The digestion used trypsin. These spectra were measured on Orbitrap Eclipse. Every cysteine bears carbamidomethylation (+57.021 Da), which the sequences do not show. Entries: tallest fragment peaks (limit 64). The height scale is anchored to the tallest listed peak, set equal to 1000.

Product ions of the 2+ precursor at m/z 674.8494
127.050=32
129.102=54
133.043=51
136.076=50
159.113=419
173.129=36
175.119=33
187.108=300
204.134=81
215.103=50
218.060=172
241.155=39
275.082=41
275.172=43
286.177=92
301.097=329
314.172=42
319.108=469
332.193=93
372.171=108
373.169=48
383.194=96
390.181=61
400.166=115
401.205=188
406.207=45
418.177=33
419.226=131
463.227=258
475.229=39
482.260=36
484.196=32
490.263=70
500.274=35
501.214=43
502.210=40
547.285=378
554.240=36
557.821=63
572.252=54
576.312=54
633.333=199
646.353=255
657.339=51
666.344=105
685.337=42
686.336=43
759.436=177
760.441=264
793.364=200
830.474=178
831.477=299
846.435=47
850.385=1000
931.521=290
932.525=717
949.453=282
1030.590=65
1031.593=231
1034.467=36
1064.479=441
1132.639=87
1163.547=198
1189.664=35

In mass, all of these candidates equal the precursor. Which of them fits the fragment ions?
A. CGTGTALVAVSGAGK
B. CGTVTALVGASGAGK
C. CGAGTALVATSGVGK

It's B: CGTVTALVGASGAGK.

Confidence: very high
Fragment assignments:
129.102: y(1)-H2O
133.043: a(1)
187.108: y(2)-NH3
204.134: y(2)
218.060: b(2)
275.172: y(3)
286.177: internal TAL
301.097: b(3)-H2O
319.108: b(3)
332.193: y(4)
390.181: a(4)
400.166: b(4)-H2O
418.177: b(4)
419.226: y(5)
490.263: y(6)
501.214: b(5)-H2O
547.285: y(7)
572.252: b(6)-H2O
646.353: y(8)
685.337: b(7)-H2O
759.436: y(9)
830.474: y(10)
931.521: y(11)
1030.590: y(12)